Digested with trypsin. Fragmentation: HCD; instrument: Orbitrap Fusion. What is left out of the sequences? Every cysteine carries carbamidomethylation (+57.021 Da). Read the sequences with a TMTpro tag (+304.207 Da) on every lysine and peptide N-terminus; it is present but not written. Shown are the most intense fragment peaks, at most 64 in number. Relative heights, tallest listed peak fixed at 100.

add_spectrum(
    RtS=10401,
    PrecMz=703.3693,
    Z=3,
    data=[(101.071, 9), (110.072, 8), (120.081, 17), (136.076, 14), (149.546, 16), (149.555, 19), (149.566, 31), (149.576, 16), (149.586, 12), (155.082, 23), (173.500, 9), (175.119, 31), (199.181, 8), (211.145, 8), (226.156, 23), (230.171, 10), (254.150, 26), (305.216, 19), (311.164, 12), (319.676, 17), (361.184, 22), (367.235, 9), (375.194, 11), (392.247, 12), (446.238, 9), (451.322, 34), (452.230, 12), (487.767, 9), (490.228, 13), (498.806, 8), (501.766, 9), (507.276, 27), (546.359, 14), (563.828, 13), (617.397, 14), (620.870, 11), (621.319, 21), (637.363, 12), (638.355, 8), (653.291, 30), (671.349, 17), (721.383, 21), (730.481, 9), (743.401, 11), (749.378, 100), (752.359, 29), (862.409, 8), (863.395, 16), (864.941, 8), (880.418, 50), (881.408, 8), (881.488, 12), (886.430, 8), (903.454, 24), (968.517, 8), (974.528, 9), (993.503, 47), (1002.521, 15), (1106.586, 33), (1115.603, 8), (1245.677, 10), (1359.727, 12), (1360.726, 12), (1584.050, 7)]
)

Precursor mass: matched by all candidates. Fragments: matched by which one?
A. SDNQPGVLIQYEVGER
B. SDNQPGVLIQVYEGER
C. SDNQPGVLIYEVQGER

Best fit: B
Matched ions (b and y): 14 for A, 16 for B and 13 for C.

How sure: 99%
Fragment ions: imm(Q) (101.071), imm(Y) (136.076), int(PG) (155.082), y1 (175.119), int(PGV) (254.150), tag ion (305.216), y3 (361.184), int(PGVL) (367.235), b1 (392.247), y4 (490.228), b2 (507.276), b3 (621.319), y5 (653.291), a4 (721.383), b4 (749.378), y6 (752.359), y7-H2O (862.409), y7-NH3 (863.395), y7 (880.418), b6-NH3 (886.430), b6 (903.454), a7 (974.528), y8 (993.503), b7 (1002.521), y9 (1106.586), b8 (1115.603), y12 (1359.727), y12 isotope (1360.726)